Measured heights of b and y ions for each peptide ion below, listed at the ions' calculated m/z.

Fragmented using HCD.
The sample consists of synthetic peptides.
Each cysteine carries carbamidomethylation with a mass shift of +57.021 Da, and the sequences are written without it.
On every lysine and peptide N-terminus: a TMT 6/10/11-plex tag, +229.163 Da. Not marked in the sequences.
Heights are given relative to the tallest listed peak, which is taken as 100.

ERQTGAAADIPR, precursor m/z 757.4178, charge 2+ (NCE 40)
175.12 46 y1
272.17 33 y2
359.21 9 b1
385.26 92 y3
436.74 2 b6 2+
472.26 5 b7 2+
500.28 2 y4
507.78 4 b8 2+
515.31 8 b2
565.29 74 b9 2+
578.32 7 y11 2+
621.84 4 b10 2+
642.36 3 y6
670.36 2 b11 2+
770.42 5 y8
871.46 5 y9
872.48 3 b6
943.52 3 b7
999.52 9 y10
1014.55 6 b8
1129.58 100 b9
1242.66 6 b10

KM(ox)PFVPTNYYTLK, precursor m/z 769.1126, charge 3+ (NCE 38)
294.22 13 b1 2+
367.74 18 b2 2+
376.28 84 y1
416.26 6 b3 2+
489.36 60 y2
489.80 82 b4 2+
539.33 53 b5 2+
587.43 34 b1
590.41 100 y3
614.84 3 y8 2+
638.38 5 b7 2+
695.40 13 b8 2+
734.46 6 b2
753.47 68 y4
776.93 3 b9 2+
916.53 27 y5
978.58 8 b4
1030.58 19 y6
1077.65 10 b5
1131.62 11 y7
1228.68 53 y8
1327.75 3 y9
1571.87 2 y11

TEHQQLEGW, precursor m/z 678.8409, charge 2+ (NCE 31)
205.10 6 y1
262.12 6 y2
331.22 1 b1
363.19 30 b4 2+
391.16 1 y3
427.22 100 b5 2+
460.26 9 b2
483.76 29 b6 2+
504.25 2 y4
548.29 28 b7 2+
576.80 13 b8 2+
597.32 29 b3
725.38 24 b4
853.44 14 b5
966.52 5 b6
1095.56 3 b7
1152.58 2 b8

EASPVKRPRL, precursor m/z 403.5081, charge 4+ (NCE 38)
271.18 5 y4 2+
359.21 77 b1
365.58 5 y7 3+
385.26 33 y3
409.59 5 b7 3+
418.27 18 y9 3+
430.25 100 b2
517.28 92 b3
535.83 5 b6 2+
547.87 8 y7 2+
591.39 8 y8 2+
626.91 13 y9 2+
713.40 3 b5

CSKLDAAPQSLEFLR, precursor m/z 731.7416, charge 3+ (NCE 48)
175.12 64 y1
288.20 8 y2
390.20 31 b1
417.75 10 b3 2+
435.27 21 y3
474.29 5 b4 2+
477.23 12 b2
531.80 100 b5 2+
564.31 5 y4
567.32 28 b6 2+
602.84 29 b7 2+
651.37 5 b8 2+
677.40 6 y5
680.37 2 y12 2+
715.40 5 b9 2+
758.91 2 b10 2+
764.43 6 y6
815.46 3 b11 2+
834.49 4 b3
892.49 2 y7
989.54 8 y8
1060.58 3 y9
1062.60 8 b5
1131.62 11 y10
1133.64 3 b6
1204.68 2 b7
1246.64 1 y11
1359.73 1 y12

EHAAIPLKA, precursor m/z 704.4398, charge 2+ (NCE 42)
319.68 1 b4 2+
359.21 46 b1
447.31 23 y2
496.27 37 b2
525.34 1 y8 2+
560.40 7 y3
567.31 50 b3
638.35 82 b4
657.45 100 y4
659.92 2 b8 2+
751.43 34 b5
770.53 11 y5
841.57 7 y6
912.61 6 y7
961.57 2 b7
1049.67 3 y8

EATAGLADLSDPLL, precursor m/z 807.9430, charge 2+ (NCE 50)
132.10 2 y1
245.19 14 y2
342.24 5 y3
359.21 52 b1
430.25 41 b2
531.30 43 b3
602.33 32 b4
659.36 100 b5
772.44 16 b6
843.48 5 b7
958.50 18 b8

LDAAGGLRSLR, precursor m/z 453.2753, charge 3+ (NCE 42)
175.12 58 y1
266.17 1 y4 2+
288.20 7 y2
343.25 16 b1
351.22 4 y6 2+
375.24 23 y3
379.74 3 y7 2+
415.25 4 y8 2+
450.77 29 y9 2+
458.28 100 b2
492.30 6 b8 2+
508.29 6 y10 2+
529.32 60 b3
535.81 2 b9 2+
592.35 3 b10 2+
600.36 12 b4
657.38 7 b5
714.40 13 b6
758.46 3 y7
829.50 2 y8
900.54 1 y9

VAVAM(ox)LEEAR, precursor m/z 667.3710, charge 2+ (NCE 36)
175.12 52 y1
246.16 100 y2
329.24 62 b1
375.20 27 y3
400.28 47 b2
499.34 38 b3
504.24 4 y4
570.38 36 b4
617.33 10 y5
717.42 15 b5
830.50 4 b6
835.40 3 y7
934.47 2 y8
959.54 3 b7
1005.50 6 y9
1088.59 5 b8
1159.62 2 b9

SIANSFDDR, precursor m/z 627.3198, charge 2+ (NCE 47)
175.12 100 y1
290.15 90 y2
317.20 51 b1
405.17 4 y3
430.29 27 b2
501.32 22 b3
552.24 2 y4
615.37 20 b4
639.27 3 y5
702.40 7 b5
753.32 2 y6
824.35 2 y7
937.44 1 y8

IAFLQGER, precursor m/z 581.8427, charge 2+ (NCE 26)
175.12 90 y1
343.25 67 b1
414.29 32 b2
489.24 5 y4
561.36 34 b3
602.33 9 y5
674.44 41 b4
749.39 17 y6
802.50 51 b5
820.43 100 y7
859.52 18 b6
988.57 87 b7

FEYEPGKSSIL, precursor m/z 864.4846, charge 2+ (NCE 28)
377.24 33 b1
465.79 4 y7 2+
506.28 51 b2
655.36 34 b7 2+
669.34 19 b3
698.88 22 b8 2+
742.40 46 b9 2+
776.51 3 y5
798.39 88 b4
798.94 100 b10 2+
833.53 5 y6
895.44 2 b5
930.58 76 y7
952.46 2 b6
1059.62 8 y8
1222.69 13 y9
1351.73 7 y10

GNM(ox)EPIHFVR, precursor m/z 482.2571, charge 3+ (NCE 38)
175.12 37 y1
274.19 15 y2
279.66 53 y4 2+
287.19 8 b1
336.20 3 y5 2+
384.73 10 y6 2+
401.23 100 b2
421.26 56 y3
512.76 2 b7 2+
548.27 24 b3
558.31 81 y4
671.40 17 y5
677.31 23 b4
768.45 30 y6
774.37 1 b5
887.45 2 b6
897.49 1 y7